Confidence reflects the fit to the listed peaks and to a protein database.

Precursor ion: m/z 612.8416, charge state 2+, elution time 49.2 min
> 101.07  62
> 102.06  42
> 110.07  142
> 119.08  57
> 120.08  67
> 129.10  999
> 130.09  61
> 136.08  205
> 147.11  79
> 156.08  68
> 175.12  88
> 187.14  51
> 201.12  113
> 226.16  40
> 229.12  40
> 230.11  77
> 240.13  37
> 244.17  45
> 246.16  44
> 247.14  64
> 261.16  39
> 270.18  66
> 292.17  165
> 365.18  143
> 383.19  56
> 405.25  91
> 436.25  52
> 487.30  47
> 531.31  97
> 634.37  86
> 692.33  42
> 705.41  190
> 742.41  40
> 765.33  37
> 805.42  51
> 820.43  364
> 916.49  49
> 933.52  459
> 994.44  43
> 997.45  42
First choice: YKIDAFSRPK (99%)
PTMs: none
Chemical formula: C57H89N15O15
Bond coverage: 8 of 9
Protein match: Uncharacterized protein (DPMN_113168, A0A9D4KHY8)
Measured neutral mass: 1223.669 Da
Peak identities:
> 101.07  62 unknown
> 102.06  42 unknown
> 110.07  142 unknown
> 119.08  57 unknown
> 120.08  67 imm. F
> 129.10  999 y1-H2O
> 130.09  61 y1-NH3
> 136.08  205 imm. Y
> 147.11  79 y1
> 156.08  68 unknown
> 175.12  88 unknown
> 187.14  51 unknown
> 201.12  113 internal ID-CO
> 226.16  40 y2-H2O
> 229.12  40 internal ID
> 230.11  77 unknown
> 240.13  37 unknown
> 244.17  45 y2
> 246.16  44 unknown
> 247.14  64 unknown
> 261.16  39 unknown
> 270.18  66 unknown
> 292.17  165 b2
> 365.18  143 unknown
> 383.19  56 unknown
> 405.25  91 b3
> 436.25  52 unknown
> 487.30  47 y4
> 531.31  97 y9++
> 634.37  86 y5
> 692.33  42 unknown
> 705.41  190 y6
> 742.41  40 unknown
> 765.33  37 unknown
> 805.42  51 unknown
> 820.43  364 y7
> 916.49  49 y8-NH3
> 933.52  459 y8
> 994.44  43 unknown
> 997.45  42 unknown

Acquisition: The sample material stems from Dreissena rostriformis bugensis. Quagga mussels (Dreissena bugensis) were exposed for nine days to microplastic particles of polyamide, polyethylene terephthalate, polystyrene or polylactic acid, or to ground mussel shell as a natural particle control. Behaviour, antioxidant enzyme activity and the digestive gland proteome were compared between exposure groups. Conditions of this sample: material: digestive gland. Digested with trypsin. Spectra were acquired on Q Exactive HF-X.